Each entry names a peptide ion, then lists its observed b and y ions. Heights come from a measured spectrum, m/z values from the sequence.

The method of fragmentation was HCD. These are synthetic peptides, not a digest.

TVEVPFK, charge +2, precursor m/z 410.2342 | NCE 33
[
147.11 | 24 "y1"
201.12 | 22 "b2"
294.18 | 28 "y2"
330.17 | 3 "b3"
391.23 | 100 "y3"
490.30 | 11 "y4"
619.34 | 13 "y5"
718.41 | 2 "y6"
]

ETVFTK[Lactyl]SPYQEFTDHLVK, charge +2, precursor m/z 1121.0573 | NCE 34
[
147.11 | 14 "y1"
231.10 | 26 "b2"
246.18 | 8 "y2"
330.17 | 31 "b3"
359.27 | 10 "y3"
477.23 | 11 "b4"
496.32 | 53 "y4"
578.28 | 4 "b5"
611.35 | 16 "y5"
688.85 | 7 "y11 2+"
712.40 | 22 "y6"
859.47 | 21 "y7"
988.51 | 13 "y8"
1116.57 | 8 "y9"
1279.63 | 12 "y10"
1376.68 | 100 "y11"
1463.72 | 59 "y12"
1663.83 | 19 "y13"
1764.88 | 11 "y14"
]

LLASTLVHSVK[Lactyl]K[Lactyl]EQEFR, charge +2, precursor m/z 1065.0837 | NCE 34
[
175.12 | 17 "y1"
227.18 | 25 "b2"
298.21 | 12 "b3"
322.19 | 16 "y2"
385.24 | 4 "b4"
451.23 | 5 "y3"
486.29 | 13 "b5"
579.29 | 12 "y4"
599.38 | 7 "b6"
698.44 | 4 "b7"
708.33 | 10 "y5"
716.36 | 21 "y10 2+"
765.90 | 9 "y11 2+"
822.44 | 4 "y12 2+"
835.50 | 6 "b8"
872.97 | 4 "y13 2+"
908.45 | 15 "y6"
916.48 | 4 "y14 2+"
922.54 | 5 "b9"
952.00 | 9 "y15 2+"
1008.54 | 2 "y16 2+"
1021.60 | 3 "b10"
1108.56 | 28 "y7"
1207.63 | 26 "y8"
1221.72 | 4 "b11"
1294.66 | 68 "y9"
1421.84 | 3 "b12"
1431.72 | 100 "y10"
1530.79 | 31 "y11"
1643.88 | 9 "y12"
1744.92 | 4 "y13"
1807.98 | 2 "b15"
1831.95 | 3 "y14"
1902.99 | 3 "y15"
]

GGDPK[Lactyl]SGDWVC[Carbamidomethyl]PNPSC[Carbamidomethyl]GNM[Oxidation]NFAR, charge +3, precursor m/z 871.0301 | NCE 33
[
175.12 | 98 "y1"
230.08 | 20 "b3"
246.16 | 38 "y2"
327.13 | 21 "b4"
393.22 | 23 "y3"
507.27 | 31 "y4"
527.25 | 71 "b5"
614.28 | 45 "b6"
654.30 | 16 "y5"
768.35 | 18 "y6"
786.33 | 19 "b8"
825.37 | 100 "y7"
972.41 | 53 "b9"
1071.47 | 72 "b10"
]

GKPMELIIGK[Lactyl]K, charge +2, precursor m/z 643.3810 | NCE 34
[
147.11 | 20 "y1"
186.12 | 41 "b2"
283.18 | 1 "b3"
347.23 | 11 "y2"
404.25 | 46 "y3"
517.33 | 47 "y4"
543.26 | 2 "b5"
550.82 | 70 "y9 2+"
614.87 | 3 "y10 2+"
630.42 | 34 "y5"
656.34 | 2 "b6"
743.50 | 31 "y6"
769.43 | 4 "b7"
872.55 | 60 "y7"
882.51 | 2 "b8"
939.53 | 2 "b9"
1003.59 | 47 "y8"
1100.64 | 100 "y9"
]

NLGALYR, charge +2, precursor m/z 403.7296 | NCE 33
[
175.12 | 37 "y1"
228.13 | 14 "b2"
285.16 | 2 "b3"
338.18 | 16 "y2"
356.19 | 1 "b4"
451.27 | 12 "y3"
522.30 | 13 "y4"
579.32 | 100 "y5"
692.41 | 4 "y6"
]

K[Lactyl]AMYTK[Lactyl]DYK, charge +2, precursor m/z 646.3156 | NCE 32
[
147.11 | 92 "y1"
272.16 | 100 "b2"
310.18 | 31 "y2"
403.20 | 61 "b3"
425.20 | 22 "y3"
566.26 | 22 "b4"
625.32 | 54 "y4"
726.37 | 19 "y5"
867.43 | 2 "b6"
889.43 | 24 "y6"
1020.47 | 26 "y7"
1091.51 | 14 "y8"
]